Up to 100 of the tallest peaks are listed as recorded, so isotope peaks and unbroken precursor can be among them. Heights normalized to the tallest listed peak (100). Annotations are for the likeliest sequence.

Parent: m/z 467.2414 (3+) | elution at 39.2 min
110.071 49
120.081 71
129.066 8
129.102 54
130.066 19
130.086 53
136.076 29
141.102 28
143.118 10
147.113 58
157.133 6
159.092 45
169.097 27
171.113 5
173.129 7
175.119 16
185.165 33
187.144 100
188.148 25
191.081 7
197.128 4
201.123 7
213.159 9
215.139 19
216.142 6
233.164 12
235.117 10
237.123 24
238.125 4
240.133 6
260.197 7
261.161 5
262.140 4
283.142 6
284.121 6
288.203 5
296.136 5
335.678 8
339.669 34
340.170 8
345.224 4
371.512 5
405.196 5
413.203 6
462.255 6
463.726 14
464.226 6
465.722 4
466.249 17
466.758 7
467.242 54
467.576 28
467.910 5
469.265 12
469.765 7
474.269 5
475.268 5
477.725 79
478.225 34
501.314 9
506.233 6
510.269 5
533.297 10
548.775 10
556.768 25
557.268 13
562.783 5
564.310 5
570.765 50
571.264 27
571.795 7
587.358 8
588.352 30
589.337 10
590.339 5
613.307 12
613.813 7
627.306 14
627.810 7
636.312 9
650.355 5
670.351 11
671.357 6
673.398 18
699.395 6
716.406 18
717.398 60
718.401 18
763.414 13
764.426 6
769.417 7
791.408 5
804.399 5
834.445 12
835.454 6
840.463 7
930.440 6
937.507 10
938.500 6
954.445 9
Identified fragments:
immonium F	120.08
y1-H2O	129.10
y1-NH3	130.09
immonium Y	136.08
y1	147.11
immonium W	159.09
y2	260.20
b5^2+	339.67
b5^2+ M+1	340.17
b6^2+	413.20
precursor^3+	467.24
precursor^3+ M+1	467.58
precursor^3+ M+2	467.91
b7^2+	477.73
b7^2+ M+1	478.23
b8^2+	570.77
b8^2+ M+1	571.26
y9-H2O^2+	613.31
y9-H2O^2+ M+1	613.81
b9^2+	627.31
b9^2+ M+1	627.81
b7	954.45
Interpretation: RRYSDFEWLK (98%)
Mods: none
Elemental formula: C65H94N18O17
Matched intensity: 42%
Backbone bonds with an ion: 5 of 9
Measured neutral mass: 1398.702 Da
Order not shown by the fragments: R1-D5

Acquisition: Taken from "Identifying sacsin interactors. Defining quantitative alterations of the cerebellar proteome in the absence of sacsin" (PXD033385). Species in the dataset: Homo sapiens and Mus musculus. Proteolysis was carried out with trypsin. Ions fragmented via HCD.